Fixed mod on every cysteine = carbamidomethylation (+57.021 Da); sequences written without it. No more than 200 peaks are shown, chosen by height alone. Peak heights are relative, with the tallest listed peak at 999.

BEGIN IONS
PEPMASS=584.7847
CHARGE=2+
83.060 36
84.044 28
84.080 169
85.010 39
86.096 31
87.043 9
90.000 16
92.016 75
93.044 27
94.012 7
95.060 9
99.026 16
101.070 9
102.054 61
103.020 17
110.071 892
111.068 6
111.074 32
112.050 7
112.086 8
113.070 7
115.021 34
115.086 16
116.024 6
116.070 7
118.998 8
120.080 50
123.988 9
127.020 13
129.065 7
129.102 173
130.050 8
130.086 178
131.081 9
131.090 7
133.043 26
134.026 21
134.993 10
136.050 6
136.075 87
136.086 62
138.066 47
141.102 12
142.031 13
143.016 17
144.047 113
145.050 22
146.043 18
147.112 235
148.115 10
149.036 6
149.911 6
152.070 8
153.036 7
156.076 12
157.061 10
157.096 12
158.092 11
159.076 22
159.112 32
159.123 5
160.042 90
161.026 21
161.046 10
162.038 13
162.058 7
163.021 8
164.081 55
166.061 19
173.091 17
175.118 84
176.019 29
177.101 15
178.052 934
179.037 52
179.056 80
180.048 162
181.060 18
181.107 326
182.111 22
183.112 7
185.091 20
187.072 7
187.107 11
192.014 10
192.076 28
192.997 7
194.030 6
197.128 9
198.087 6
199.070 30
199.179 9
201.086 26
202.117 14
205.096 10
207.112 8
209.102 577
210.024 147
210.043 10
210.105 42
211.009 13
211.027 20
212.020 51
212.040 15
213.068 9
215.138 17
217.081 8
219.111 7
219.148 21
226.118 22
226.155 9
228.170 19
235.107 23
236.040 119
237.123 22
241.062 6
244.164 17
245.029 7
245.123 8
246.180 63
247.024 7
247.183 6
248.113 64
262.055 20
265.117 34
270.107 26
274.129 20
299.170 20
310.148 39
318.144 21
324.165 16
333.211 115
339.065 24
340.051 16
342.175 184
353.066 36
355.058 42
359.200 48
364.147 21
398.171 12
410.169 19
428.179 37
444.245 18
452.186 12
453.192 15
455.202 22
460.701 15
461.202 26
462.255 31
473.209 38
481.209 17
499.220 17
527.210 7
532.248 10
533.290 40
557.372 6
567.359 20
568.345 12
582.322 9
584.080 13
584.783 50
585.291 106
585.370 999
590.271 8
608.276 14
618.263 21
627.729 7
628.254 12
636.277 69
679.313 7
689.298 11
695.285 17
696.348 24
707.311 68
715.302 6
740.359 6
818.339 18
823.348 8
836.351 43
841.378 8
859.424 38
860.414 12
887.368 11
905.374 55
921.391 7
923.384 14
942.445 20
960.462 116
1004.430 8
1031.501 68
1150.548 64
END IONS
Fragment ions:
ion	m/z
y(1) +K	147.112
y(2) +V	246.180
y(3) +S	333.211
y(4) +E	462.255
y(5) +A	533.290
y(6) +Y	696.348
y(7) +Y	859.424
y(8) +T	960.462
y(9) +A	1031.501
b(2) +HA	209.102
b(3) +T	310.148
b(4) +Y	473.209
b(5) +Y	636.277
b(6) +A	707.311
b(7) +E	836.351
b(8) +S	923.384
y(1)-H2O	129.102
y(1)-NH3	130.086
y(2)-H2O	228.170
y(4)-H2O	444.245
y(8)-H2O	942.445
b(4)-H2O	455.202
b(5)-H2O	618.263
b(6)-H2O	689.298
b(7)-H2O	818.339
b(8)-H2O	905.374
b(8)-H2O²⁺	453.192
b(9)-H2O	1004.430
a(2)	181.107
a(5)	608.276
a(6)	679.313
precursor²⁺	584.783
int(SV-CO)	159.112
int(AT)	173.091
int(SV)	187.107
int(ES-H2O)	199.070
int(AE)	201.086
int(YA-CO)	207.112
int(ES)	217.081
int(YA)	235.107
int(TY-CO)	237.123
int(TY)	265.117
int(YAE)	364.147
int(YYA)	398.171
int(TYY-H2O)	410.169
int(TYY)	428.179
int(ATYY)	499.220
int(YYAE)	527.210
imm. E-H2O	84.044
imm. K-NH3	84.080
imm. E	102.054
imm. H	110.071
imm. Y	136.075
imm. H M+1	111.074
y(1)-NH3 M+1	131.090
y(1) M+1	148.115
a(2) M+1	182.111
b(2) M+1	210.105
y(2) M+1	247.183
Proposed peptide: HATYYAESVK (prob. 99%)
Modified residues: none
Precursor error: -1.0 ppm
Bonds covered: 9 of 9

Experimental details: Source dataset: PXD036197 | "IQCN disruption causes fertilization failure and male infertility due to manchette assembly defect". The material is from Mus musculus. Experimental condition: strain: C57BL/6J; material: testis; time: 8 weeks of age; extract: calmodulin immunoprecipitation eluate. For digestion, trypsin was used. The spectra were recorded on Q Exactive HF. Where isotope peaks gave a fragment's charge, it was converted to its singly charged m/z.